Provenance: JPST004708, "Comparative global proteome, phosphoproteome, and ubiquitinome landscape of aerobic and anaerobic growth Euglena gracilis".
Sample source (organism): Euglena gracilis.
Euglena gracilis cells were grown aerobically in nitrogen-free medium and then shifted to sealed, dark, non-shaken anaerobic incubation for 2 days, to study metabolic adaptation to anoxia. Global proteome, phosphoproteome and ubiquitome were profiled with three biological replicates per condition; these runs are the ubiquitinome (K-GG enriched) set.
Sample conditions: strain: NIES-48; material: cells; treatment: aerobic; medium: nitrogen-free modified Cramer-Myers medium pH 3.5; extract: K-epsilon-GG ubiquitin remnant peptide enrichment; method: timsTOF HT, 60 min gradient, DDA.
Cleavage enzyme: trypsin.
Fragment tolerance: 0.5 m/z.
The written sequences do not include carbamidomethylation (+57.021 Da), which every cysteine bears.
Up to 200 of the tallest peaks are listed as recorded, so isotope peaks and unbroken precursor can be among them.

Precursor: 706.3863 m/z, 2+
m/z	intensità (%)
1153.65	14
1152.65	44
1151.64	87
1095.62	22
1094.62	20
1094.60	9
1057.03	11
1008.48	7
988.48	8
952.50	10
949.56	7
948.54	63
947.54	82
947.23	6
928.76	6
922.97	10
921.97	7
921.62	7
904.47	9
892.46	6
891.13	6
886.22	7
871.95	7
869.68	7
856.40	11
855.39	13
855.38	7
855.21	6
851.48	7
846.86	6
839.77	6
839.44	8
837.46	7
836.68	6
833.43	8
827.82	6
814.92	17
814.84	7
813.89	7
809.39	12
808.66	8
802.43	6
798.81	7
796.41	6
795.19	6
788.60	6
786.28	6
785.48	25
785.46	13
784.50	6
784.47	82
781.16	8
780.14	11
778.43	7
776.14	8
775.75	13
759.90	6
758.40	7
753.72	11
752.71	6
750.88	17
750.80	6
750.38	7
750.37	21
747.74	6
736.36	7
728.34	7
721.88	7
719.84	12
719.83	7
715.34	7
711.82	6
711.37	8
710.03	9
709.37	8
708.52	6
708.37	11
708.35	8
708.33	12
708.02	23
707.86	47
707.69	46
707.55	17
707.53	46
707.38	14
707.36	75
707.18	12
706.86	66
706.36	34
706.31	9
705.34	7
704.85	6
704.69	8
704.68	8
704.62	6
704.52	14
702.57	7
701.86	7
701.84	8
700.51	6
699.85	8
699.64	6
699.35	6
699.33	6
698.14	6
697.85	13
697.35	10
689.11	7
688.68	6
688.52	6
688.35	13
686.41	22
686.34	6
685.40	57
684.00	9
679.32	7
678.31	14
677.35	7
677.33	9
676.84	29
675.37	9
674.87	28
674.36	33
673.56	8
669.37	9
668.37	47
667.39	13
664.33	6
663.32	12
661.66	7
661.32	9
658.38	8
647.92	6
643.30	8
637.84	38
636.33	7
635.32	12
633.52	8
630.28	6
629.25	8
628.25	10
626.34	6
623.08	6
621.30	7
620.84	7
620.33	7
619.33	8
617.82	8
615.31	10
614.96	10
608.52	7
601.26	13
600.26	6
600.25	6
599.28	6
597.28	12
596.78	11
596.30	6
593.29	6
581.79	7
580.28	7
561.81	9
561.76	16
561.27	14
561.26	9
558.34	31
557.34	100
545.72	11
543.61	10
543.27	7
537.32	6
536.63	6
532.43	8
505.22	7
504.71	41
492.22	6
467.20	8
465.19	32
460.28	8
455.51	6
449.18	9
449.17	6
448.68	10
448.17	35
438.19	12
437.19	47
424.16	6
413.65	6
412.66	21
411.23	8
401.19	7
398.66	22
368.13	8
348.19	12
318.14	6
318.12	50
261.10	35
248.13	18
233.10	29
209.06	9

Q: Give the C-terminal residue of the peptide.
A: Lysine [K].

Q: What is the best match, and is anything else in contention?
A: M[+15.9949]LGFYVQPLVTK
Assignment confidence: 99%

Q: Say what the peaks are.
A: 557.34 is y5 | 1151.64 is y10 | 784.47 is y7 | 947.54 is y8 | 948.54 is y8 M+1 | 685.40 is y6 | 318.12 is b3 | 437.19 is a4 | 1152.65 is y10 M+1 | 261.10 is b2 | 465.19 is b4 | 558.34 is y5 M+1 | 233.10 is a2 | 1094.62 is y9 | 248.13 is y2 | 667.39 is y6-H2O | 855.39 is b7 | 628.25 is b5 | 952.50 is b8 | 697.35 is precursor-H2O²⁺ | 460.28 is y4 | 837.46 is b7-H2O | 686.34 is y6 M+1

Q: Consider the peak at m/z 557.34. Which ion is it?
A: You are looking at y5 at m/z 557.34, which corresponds to the last 5 residues (PLVTK), charge 1+.

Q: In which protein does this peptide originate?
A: Light harvesting chlorophyll a /b binding protein of PSII (LHCPII, Q39725), residues 312 to 323 (other genes whose proteins hold it: 3).

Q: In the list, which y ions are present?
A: y2, y4, y5, y6, y7, y8, y9 and y10.

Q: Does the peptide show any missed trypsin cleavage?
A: There are none.